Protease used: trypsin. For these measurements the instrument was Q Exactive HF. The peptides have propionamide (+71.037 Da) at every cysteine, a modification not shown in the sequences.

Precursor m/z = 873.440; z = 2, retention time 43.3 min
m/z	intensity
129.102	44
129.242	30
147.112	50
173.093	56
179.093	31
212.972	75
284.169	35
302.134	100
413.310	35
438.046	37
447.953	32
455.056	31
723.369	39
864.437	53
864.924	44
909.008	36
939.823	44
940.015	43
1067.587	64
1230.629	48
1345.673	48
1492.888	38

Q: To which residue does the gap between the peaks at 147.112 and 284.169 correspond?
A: For a gap of 137.057, the match is histidine (H), with residue mass 137.059.

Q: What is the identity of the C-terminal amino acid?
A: Lysine (K).

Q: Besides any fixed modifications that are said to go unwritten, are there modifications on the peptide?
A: No, there is none to report.

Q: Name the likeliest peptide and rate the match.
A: TAEVDYGKLEENLHK [secure, 99%]

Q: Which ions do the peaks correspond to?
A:
129.10 → y1-H2O
147.11 → y1
173.09 → b2
284.17 → y2
302.13 → b3
864.44 → p-H2O^2
864.92 → p-NH3^2
1067.59 → y9
1230.63 → y10
1345.67 → y11

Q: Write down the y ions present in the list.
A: y1, y2, y9, y10 and y11.